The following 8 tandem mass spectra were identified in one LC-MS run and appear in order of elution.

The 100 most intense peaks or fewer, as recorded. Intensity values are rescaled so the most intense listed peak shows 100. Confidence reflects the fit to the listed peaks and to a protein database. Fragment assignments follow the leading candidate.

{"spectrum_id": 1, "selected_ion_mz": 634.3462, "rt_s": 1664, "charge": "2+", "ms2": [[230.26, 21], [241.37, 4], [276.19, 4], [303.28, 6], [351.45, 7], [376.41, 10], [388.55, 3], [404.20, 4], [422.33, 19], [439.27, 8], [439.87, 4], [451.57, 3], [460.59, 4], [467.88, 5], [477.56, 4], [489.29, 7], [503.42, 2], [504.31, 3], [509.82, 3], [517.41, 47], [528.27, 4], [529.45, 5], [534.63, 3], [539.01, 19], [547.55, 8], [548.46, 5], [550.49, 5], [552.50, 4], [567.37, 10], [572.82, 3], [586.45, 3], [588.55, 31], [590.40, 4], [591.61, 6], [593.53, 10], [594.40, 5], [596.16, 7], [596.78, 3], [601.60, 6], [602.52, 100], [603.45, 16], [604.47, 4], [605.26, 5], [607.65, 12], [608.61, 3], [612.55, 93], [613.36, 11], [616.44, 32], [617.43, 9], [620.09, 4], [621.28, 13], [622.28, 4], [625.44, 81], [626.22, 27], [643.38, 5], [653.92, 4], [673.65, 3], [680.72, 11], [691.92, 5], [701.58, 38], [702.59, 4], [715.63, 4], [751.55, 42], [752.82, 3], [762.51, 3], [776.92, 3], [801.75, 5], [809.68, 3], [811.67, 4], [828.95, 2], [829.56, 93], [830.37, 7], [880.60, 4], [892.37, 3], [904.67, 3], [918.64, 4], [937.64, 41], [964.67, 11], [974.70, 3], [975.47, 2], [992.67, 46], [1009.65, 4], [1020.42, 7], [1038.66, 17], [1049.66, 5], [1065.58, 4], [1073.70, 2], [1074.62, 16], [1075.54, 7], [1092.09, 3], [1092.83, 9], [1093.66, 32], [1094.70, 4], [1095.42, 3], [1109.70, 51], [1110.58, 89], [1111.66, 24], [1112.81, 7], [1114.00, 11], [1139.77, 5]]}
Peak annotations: y3 +YTR at 439.27; y4 +Q at 567.37; y6 +AL at 751.55; y6++ at 376.41; y7 +E at 880.60; y8 +G at 937.64; b3 +[TMT6plex]-TGE at 517.41; b4 +A at 588.55; b5 +L at 701.58; b6 +Q at 829.56; b7 +Y at 992.67; b8 +T at 1093.66; y3-NH3 at 422.33; b6-H2O at 811.67; b7-H2O at 974.70; a1 at 303.28; a7 at 964.67; precursor-H2O++ at 625.44; b5 M+1 at 702.59; b6 M+1 at 830.37; b8 M+1 at 1094.70
First choice: [TMT6plex]-TGEALQYTR (99%)
Error: +0.6 ppm | Matched intensity: 39% | Observed mass: 1266.678 Da | Peptide ends: one end was not made by the enzyme

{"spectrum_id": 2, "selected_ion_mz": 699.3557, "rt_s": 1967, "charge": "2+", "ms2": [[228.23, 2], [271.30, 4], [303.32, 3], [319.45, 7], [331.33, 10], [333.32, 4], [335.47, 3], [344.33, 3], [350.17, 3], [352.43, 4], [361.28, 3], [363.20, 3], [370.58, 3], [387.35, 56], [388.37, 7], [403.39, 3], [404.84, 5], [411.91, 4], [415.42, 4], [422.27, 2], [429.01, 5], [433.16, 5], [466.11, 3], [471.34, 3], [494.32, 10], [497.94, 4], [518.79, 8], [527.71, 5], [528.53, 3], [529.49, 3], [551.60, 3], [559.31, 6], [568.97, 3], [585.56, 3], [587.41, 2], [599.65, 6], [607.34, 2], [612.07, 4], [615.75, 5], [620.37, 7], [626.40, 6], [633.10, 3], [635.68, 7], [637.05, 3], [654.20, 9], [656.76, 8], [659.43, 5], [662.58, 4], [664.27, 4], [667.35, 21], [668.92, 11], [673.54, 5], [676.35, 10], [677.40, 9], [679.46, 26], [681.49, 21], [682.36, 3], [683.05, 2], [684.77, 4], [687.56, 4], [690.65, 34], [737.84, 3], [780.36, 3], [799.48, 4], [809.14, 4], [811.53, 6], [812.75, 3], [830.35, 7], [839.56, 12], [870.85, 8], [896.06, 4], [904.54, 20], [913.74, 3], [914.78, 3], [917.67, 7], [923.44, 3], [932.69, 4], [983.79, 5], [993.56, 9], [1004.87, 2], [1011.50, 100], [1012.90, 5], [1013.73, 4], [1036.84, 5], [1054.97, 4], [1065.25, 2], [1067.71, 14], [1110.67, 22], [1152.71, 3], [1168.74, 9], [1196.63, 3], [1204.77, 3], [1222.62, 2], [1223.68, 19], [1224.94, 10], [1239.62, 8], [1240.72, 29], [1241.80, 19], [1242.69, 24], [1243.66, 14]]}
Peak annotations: y3 +VLR at 387.35; y8 at 904.54; y9 +Y at 1067.71; b1 +[TMT6plex]-T at 331.33; b2 +Y at 494.32; b4 +GQ at 679.46; b5 +C[Carbamidomethyl] at 839.56; b7 +GD at 1011.50; b8 +V at 1110.67; b9 +L at 1223.68; b7-H2O at 993.56; a1 at 303.32; a5 at 811.53; precursor-H2O++ at 690.65; y3 M+1 at 388.37
First choice: [TMT6plex]-TYGQC[Carbamidomethyl]GDVLR (99%)
Error: -0.2 ppm | Matched intensity: 42% | Observed mass: 1396.697 Da | Peptide ends: one end was not made by the enzyme

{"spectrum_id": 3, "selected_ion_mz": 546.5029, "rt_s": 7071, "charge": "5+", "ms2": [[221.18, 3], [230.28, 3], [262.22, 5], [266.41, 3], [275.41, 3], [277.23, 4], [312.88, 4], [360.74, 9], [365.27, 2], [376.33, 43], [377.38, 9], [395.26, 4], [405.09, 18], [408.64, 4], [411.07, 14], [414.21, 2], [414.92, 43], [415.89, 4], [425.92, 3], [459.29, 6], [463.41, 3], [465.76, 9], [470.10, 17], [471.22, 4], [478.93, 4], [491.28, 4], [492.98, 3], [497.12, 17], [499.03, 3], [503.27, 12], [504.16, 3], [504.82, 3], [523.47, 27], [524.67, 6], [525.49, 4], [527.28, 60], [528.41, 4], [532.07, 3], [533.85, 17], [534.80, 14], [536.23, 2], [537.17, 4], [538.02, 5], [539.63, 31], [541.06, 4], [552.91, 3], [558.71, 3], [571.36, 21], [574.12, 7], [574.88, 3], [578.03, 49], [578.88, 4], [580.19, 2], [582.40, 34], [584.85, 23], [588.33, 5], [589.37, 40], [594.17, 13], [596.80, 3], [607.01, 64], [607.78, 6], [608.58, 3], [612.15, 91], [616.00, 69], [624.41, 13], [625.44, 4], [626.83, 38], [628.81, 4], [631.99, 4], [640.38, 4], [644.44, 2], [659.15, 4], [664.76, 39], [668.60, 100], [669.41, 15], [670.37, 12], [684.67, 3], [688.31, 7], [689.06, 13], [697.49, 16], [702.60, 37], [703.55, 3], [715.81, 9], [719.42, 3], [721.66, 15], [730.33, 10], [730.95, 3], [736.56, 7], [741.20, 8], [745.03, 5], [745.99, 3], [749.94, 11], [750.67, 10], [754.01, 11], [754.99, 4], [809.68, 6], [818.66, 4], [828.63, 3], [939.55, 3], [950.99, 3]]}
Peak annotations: y1 +K[TMT6plex] at 376.33; y2 +F at 523.47; y3 +T at 624.41; y8++ at 616.00; y9++ +Y at 697.49; y10++ +L at 754.01; b3 +[TMT6plex]-QLK[TMT6plex] at 828.63; b3++ at 414.92; b7++ at 612.15; b8++ +L at 668.60; b9++ +Y at 749.94; b9-H2O++ at 741.20; y1 M+1 at 377.38; y3 M+1 at 625.44
First choice: [TMT6plex]-QLK[TMT6plex]PPAELYPEDINTFK[TMT6plex] with a calcium ion in place of two protons (+37.947 Da); the site is not settled (90%)
Observed mass: 2727.478 Da

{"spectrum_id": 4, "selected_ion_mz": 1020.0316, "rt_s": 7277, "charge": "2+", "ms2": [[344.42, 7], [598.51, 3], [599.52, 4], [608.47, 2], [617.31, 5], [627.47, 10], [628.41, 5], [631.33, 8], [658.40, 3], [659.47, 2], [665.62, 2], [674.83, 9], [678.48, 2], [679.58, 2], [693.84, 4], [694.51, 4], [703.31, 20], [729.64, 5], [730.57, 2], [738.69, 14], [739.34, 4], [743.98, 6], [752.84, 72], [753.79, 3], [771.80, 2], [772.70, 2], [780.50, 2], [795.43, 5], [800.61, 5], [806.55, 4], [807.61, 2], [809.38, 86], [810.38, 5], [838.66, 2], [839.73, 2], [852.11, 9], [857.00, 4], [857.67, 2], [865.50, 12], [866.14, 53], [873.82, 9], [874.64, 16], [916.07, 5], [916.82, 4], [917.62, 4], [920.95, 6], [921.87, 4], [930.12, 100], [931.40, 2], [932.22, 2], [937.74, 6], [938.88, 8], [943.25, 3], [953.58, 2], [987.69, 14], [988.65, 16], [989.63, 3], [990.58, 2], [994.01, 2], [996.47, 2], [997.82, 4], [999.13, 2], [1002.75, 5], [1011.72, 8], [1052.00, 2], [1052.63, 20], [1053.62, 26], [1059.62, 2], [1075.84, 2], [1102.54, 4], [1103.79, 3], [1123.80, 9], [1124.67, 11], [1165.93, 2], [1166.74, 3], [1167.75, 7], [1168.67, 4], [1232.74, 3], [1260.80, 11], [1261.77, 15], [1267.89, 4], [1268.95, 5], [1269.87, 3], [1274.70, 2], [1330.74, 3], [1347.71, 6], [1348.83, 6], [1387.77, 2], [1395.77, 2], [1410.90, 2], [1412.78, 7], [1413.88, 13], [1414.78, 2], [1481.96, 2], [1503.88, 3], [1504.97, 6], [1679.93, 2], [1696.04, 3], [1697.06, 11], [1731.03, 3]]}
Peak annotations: y9 at 987.69; y13 at 1412.78; y15 +PW at 1696.04; b1 +[TMT6plex]-N at 344.42; b3 +PW at 627.47; b6 +PNV at 937.74; b7 +D at 1052.63; b8 +A at 1123.80; b9 +H at 1260.80; b10 +S at 1347.71; b11++ +G at 703.31; b12 +V at 1503.88; b12++ at 752.84; b13++ +L at 809.38; y13-NH3 at 1395.77; b10-NH3 at 1330.74; b11-NH3 at 1387.77; a3 at 599.52; a9 at 1232.74; b3 M+1 at 628.41; b10 M+1 at 1348.83
First choice: [TMT6plex]-NPWPNVDAHSGVLLQY (99%)
Error: +0.6 ppm | Matched intensity: 36% | Observed mass: 2038.049 Da | Peptide ends: one end was not made by the enzyme

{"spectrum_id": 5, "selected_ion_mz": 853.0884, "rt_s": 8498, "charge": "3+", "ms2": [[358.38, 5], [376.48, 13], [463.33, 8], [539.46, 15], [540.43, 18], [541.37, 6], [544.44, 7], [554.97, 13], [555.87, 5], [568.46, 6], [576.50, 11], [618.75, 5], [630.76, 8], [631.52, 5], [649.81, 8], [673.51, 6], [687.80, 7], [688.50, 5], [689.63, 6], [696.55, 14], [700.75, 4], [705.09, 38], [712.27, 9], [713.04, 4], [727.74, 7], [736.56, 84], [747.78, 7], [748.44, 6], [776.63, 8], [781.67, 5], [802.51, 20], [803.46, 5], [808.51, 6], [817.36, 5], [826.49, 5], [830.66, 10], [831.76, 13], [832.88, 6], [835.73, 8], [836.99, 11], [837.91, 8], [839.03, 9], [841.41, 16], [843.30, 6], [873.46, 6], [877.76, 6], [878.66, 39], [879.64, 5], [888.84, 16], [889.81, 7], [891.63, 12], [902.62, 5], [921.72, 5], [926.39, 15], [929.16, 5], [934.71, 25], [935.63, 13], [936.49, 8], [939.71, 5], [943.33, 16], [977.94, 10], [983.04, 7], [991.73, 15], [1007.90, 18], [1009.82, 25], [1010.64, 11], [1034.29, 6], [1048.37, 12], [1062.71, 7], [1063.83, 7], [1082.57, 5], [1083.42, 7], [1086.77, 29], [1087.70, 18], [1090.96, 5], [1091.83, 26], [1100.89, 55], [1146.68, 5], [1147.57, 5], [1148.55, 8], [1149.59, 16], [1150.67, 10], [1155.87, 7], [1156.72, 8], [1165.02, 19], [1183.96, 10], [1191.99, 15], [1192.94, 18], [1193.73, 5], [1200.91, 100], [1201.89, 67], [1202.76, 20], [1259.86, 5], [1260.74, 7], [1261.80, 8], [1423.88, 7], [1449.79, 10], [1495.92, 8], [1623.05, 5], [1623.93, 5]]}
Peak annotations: y1 +K[TMT6plex] at 376.48; y2 +S at 463.33; y3 +L at 576.50; y4 +L at 689.63; y5 +S at 776.63; y6 +Y at 939.71; y7 +F at 1086.77; y10++ +QGD[Cation:Na] at 705.09; y12++ +FE at 843.30; y13++ +A at 878.66; y14++ +E at 943.33; y15++ +E at 1007.90; y17++ +GE at 1100.89; b3 +[TMT6plex]-QGE at 544.44; b4 +E at 673.51; b5 +E at 802.51; b6 +A at 873.46; b8 +FE at 1149.59; b11++ +QGD[Cation:Na] at 736.56; b13++ +FY at 891.63; b15++ +SL at 991.73; b16++ +L at 1048.37; y6-H2O at 921.72; b17++ or y17-H2O++ at 1091.83; b5 M+1 at 803.46; y7 M+1 at 1087.70; b8 M+1 at 1150.67
First choice: [TMT6plex]-QGEEEAFEQGDFYSLLSK[TMT6plex] + a sodium ion in place of a proton (+21.982 Da) (site open) (90%)
Observed mass: 2556.243 Da

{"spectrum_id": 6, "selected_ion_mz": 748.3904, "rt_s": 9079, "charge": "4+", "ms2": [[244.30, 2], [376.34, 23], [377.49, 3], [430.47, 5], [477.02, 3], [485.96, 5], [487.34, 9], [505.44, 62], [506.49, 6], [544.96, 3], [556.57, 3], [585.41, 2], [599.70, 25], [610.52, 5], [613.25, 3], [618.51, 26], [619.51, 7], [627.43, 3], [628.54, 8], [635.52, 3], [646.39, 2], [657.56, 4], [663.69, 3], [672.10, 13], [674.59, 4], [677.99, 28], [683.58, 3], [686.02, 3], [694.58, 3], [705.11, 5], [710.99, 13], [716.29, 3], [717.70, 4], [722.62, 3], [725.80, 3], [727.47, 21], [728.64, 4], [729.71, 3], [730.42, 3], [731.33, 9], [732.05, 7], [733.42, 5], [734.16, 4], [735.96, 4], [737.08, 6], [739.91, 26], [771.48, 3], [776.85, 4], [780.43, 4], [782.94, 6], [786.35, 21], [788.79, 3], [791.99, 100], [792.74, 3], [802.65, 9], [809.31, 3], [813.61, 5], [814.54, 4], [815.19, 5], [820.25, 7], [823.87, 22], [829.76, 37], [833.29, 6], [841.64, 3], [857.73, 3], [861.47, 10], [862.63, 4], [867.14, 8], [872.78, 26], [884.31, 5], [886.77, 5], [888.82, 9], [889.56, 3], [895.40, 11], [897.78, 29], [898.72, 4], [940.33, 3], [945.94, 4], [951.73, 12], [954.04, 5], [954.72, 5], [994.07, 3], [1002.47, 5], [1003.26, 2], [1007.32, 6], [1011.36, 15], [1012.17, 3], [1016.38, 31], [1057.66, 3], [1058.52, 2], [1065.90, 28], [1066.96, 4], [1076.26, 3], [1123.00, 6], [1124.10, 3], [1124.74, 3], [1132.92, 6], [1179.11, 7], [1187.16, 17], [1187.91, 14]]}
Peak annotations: y1 +K[TMT6plex] at 376.34; y2 +E at 505.44; y3 +L at 618.51; y5 +NE at 861.47; y12++ at 897.78; y14++ +NL at 1011.36; b2 +[TMT6plex]-SI at 430.47; b4 +PT at 628.54; b5 +V at 727.47; b6 +N at 841.64; b12++ at 802.65; b15++ +YLE[Cation:Na] at 1016.38; b16++ +V at 1065.90; b18++ +NE at 1187.16; y2-H2O at 487.34; y1 M+1 at 377.49; y2 M+1 at 506.49; y3 M+1 at 619.51; b5 M+1 at 728.64; y5 M+1 at 862.63
First choice: [TMT6plex]-SIPTVNENLENYYLEVNELEK[TMT6plex] + a sodium ion in place of a proton (+21.982 Da) (site open) (90%)
Observed mass: 2989.532 Da

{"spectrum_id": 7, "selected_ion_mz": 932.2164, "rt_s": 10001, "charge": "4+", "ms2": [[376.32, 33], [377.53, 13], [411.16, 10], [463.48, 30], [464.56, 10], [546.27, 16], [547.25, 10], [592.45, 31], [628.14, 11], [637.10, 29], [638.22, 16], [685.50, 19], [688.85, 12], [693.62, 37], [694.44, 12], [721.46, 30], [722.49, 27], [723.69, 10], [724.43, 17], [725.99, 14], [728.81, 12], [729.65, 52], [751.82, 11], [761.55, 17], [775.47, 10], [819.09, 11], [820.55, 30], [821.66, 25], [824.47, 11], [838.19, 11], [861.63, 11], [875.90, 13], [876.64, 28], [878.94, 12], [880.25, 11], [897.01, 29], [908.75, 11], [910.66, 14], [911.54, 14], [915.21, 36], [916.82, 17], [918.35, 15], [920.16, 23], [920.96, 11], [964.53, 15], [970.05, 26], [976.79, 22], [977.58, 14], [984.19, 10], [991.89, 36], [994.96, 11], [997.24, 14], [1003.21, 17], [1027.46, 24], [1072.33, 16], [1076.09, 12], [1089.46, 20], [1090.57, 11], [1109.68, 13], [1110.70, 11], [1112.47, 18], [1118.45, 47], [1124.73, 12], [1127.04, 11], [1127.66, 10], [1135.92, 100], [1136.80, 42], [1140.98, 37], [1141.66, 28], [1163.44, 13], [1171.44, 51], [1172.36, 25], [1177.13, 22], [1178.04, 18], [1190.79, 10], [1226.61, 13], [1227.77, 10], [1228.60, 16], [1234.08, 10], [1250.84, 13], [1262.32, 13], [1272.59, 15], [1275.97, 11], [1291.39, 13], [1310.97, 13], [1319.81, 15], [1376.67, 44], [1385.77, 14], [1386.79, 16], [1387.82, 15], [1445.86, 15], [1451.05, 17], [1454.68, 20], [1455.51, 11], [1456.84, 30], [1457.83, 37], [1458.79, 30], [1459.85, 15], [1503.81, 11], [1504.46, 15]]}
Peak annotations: y1 +K[TMT6plex] at 376.32; y2 +S at 463.48; y3 +E at 592.45; y4 +E at 721.46; y5 +V at 820.55; b9 at 1272.59; b10 +L at 1385.77; b10++ at 693.62; b11 +A at 1456.84; y2 M+1 at 464.56
First choice: [TMT6plex]-M[Oxidation]NEDTGTDYLAPWQLAQVADGGGIGVVEESK[TMT6plex] isolated at M+1 (85%)
Matched intensity: 13% | Observed mass: 3724.836 Da (M+1 peak)

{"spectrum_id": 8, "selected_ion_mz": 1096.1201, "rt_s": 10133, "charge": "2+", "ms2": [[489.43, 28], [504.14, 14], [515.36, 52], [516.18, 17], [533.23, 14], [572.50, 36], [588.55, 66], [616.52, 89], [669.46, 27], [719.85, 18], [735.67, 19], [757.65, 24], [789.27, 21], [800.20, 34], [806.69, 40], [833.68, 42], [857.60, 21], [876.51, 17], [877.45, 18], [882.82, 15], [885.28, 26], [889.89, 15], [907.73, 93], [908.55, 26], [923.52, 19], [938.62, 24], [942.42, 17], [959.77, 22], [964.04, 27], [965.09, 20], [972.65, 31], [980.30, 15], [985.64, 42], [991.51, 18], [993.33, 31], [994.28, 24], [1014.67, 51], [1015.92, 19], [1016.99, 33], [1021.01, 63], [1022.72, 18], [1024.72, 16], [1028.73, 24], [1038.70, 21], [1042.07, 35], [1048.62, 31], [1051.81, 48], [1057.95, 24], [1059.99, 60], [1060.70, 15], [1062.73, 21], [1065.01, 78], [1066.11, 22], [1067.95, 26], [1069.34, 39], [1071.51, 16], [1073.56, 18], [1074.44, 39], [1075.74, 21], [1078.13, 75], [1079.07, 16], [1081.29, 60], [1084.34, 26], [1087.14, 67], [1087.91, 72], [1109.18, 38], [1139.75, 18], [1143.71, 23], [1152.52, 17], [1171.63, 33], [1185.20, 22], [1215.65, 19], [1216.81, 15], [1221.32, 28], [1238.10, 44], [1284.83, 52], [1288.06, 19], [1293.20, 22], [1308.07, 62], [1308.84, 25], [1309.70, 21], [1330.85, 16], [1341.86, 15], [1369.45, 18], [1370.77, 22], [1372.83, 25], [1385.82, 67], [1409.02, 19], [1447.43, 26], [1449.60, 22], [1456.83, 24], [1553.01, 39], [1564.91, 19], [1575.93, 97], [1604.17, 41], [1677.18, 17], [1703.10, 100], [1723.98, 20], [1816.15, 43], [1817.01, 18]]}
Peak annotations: y2 +LK[TMT6plex] at 489.43; y3 +V at 588.55; y4 +F at 735.67; y5 +A at 806.69; y6 +T at 907.73; y7 +L at 1021.01; y9 +TW at 1308.07; y12 +PGN at 1575.93; y13 +T at 1677.18; b4 at 515.36; b5 +T at 616.52; b9 at 985.64; b10 +W at 1171.63; b11 +L at 1284.83; b12 +T at 1385.82; b13 +A at 1456.83; b15 +FV at 1703.10; b16 +L at 1816.15; a10 at 1143.71; precursor-H2O++ at 1087.14; b4 M+1 at 516.18; y6 M+1 at 908.55; b16 M+1 at 1817.01
First choice: [TMT6plex]-GGGNTPGNTWLTAFVLK[TMT6plex] (99%)
Error: +2.4 ppm | Matched intensity: 35% | Observed mass: 2190.226 Da | Peptide ends: one end was not made by the enzyme

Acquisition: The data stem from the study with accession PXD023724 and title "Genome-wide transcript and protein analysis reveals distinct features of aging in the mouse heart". Organism of origin: Mus musculus. Conditions of this sample: strain: Diversity Outbred; material: heart; mixed in run: 10 mice of ages 6, 12 and 18 months, both sexes. Digestion enzyme: trypsin. Instrument: Orbitrap Fusion; fragmentation: CID. The fragment scans are low resolution (about ±0.5 m/z).